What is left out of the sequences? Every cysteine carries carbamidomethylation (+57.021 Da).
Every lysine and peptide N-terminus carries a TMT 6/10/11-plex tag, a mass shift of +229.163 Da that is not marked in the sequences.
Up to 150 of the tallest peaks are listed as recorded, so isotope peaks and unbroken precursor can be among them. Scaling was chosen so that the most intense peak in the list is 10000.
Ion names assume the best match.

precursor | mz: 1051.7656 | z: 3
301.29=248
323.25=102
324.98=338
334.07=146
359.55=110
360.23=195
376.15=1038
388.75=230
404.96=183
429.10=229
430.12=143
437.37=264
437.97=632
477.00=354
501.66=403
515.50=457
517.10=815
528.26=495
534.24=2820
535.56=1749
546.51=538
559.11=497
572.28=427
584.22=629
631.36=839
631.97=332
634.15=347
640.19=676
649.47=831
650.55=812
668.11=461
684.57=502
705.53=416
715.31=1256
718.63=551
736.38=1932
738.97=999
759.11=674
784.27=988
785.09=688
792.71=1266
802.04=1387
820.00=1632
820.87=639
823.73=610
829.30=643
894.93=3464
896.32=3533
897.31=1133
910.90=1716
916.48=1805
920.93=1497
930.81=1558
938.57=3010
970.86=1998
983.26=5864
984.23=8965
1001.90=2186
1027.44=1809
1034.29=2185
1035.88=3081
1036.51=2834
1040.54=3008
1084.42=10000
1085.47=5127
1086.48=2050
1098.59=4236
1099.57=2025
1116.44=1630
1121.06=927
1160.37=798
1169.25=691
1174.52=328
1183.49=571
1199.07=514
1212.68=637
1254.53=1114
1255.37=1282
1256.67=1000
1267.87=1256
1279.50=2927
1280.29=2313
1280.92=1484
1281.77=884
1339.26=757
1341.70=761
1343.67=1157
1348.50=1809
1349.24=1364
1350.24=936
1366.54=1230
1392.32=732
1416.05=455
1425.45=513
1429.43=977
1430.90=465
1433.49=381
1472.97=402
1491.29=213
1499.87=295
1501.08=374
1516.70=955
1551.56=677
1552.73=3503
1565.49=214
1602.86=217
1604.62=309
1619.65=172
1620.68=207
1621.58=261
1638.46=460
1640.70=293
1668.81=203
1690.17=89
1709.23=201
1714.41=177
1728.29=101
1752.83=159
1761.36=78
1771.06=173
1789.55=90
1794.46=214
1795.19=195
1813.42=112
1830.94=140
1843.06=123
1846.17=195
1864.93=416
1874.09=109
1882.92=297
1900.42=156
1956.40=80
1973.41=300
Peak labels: 376.15 (y_3), 534.24 (y_5), 649.47 (y_6), 736.38 (y_7), 896.32 (y_8), 983.26 (y_9), 1084.42 (y_10), 1254.53 (y_12), 1341.70 (y_13), 802.04 (y_16^2+), 301.29 (b_1), 1116.44 (b_8), 1279.50 (b_9), 1366.54 (b_10), 1551.56 (b_12), 820.00 (b_13^2+), 1035.88 (b_18^2+), 572.28 (b_4-H3PO4), 784.27 (b_5-NH3), 1348.50 (b_10-H2O), 1620.68 (b_13-H2O), 1621.58 (b_13-NH3), 631.36 (y_6-H2O or b_9-H2O^2+), 897.31 (y_8 isotope), 1085.47 (y_10 isotope)
Candidate: ASDS(+79.97)MDSLYSGQSSSSGITSCSDGTSNR
Confidence: 0.50
Next best: AS(+79.97)DSMDSLYSGQSSSSGITSCSDGTSNR, probability 0.45
From protein: SAM domain-containing protein SAMSN-1 (SAMSN1, Q9NSI8); Residues: 122-149; Species: Homo sapiens; Precursor neutral mass: 3152.275 Da

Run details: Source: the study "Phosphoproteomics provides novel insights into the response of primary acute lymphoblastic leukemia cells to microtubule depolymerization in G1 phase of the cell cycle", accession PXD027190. Derived from Homo sapiens. Sample details: strain: ALL-5 primary acute lymphoblastic leukemia cells; material: cells (G1 phase, elutriated); health: acute lymphoblastic leukemia; medium: Iscove's Modified Dulbecco's Medium with supplements; extract: phosphopeptide enriched (TiO2 and Fe-NTA). Digest: trypsin. Instrument: Orbitrap Fusion Lumos. Low-resolution MS/MS; allow 0.5 m/z on fragment masses.